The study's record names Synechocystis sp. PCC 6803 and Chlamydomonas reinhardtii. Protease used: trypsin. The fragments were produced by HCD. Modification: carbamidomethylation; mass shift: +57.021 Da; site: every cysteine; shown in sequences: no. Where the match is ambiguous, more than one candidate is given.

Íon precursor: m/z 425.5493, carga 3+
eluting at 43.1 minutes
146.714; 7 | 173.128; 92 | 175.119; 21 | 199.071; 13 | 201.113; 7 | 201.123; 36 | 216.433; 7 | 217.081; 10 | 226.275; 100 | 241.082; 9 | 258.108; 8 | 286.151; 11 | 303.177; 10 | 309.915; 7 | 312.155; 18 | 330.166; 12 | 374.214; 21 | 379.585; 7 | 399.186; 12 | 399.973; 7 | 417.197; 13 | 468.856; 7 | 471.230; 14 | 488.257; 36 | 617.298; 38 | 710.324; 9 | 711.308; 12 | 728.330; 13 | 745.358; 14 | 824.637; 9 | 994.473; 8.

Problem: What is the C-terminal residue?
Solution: R, that is, arginine.

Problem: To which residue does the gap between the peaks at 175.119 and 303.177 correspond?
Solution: A residue mass of 128.059, that of glutamine (Q), matches the observed gap of 128.058.

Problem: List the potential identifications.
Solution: SLESLQENAQR
Posterior probability: 99%

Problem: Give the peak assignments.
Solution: 173.128 -> a2+, 175.119 -> y1+, 199.071 -> internal ES-H2O, 201.123 -> b2+, 217.081 -> internal ES, 258.108 -> internal QE, 286.151 -> y2-NH3+, 303.177 -> y2+, 312.155 -> b3-H2O+, 330.166 -> b3+, 374.214 -> y3+, 399.186 -> b4-H2O+, 417.197 -> b4+, 471.230 -> y4-NH3+, 488.257 -> y4+, 617.298 -> y5+, 728.330 -> y6-NH3+, 745.358 -> y6+

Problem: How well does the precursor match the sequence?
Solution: The calculated m/z is 425.5494, so the error is -0.1 ppm.

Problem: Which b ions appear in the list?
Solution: b2, b3 and b4.

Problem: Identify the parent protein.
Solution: 60S ribosomal protein L13 (CHLRE_14g630100v5, A8IUV7, Chlamydomonas reinhardtii), residues 105 to 115.